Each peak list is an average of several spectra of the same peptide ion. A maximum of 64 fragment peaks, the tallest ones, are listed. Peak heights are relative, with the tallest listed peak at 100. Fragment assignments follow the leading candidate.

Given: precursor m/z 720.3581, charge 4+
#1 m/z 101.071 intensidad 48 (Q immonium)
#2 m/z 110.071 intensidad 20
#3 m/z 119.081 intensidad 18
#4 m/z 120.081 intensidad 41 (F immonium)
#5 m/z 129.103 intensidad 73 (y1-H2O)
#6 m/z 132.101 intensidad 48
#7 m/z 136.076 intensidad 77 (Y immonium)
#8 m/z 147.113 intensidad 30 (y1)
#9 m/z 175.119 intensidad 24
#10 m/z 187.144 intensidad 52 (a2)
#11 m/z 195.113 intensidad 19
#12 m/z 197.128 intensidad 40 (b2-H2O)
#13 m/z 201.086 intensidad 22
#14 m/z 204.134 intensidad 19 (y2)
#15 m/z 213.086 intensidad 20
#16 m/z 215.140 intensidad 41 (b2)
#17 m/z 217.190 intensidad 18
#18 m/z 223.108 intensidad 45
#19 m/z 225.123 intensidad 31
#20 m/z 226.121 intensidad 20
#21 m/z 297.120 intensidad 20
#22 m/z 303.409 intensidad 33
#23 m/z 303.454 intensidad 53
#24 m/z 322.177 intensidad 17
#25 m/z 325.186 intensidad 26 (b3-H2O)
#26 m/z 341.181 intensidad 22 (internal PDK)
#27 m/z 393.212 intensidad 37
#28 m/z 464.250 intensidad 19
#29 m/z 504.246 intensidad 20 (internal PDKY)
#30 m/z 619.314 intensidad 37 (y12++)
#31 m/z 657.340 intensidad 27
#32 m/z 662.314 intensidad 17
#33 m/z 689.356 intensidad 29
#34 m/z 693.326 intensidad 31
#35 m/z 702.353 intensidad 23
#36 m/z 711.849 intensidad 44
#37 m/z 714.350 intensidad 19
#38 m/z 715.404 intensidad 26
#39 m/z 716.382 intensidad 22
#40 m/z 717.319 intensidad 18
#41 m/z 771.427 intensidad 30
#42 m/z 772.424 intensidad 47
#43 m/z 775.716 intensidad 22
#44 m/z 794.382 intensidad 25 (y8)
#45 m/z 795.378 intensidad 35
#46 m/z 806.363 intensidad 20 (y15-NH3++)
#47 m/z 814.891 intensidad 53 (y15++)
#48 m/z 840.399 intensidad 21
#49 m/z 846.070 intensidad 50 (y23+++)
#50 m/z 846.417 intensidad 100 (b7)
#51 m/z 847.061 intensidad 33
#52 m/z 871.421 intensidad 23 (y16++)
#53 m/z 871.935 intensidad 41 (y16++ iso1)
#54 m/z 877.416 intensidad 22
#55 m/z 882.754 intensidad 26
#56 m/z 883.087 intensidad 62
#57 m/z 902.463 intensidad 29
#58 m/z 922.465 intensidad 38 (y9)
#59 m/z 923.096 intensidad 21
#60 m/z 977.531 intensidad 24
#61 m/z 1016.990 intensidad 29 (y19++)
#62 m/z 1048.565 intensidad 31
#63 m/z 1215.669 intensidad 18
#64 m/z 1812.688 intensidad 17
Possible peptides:
- ITQPDKYSGFLNNYSDLKETTSATGK (0.90)
PTMs: none; Formula: C126H196N32O45; Intensity explained: 44%; From protein: Uncharacterized lipoprotein YdcL (ydcL, P64451); Protein positions: 25-50; Organism: Escherichia coli; Stretches of unproven order: I1-T2, P4-Y7, S8-F10, N12-Y14, S15-L17, E19-T24

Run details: Species of origin: Escherichia coli. Precursors were fragmented using HCD.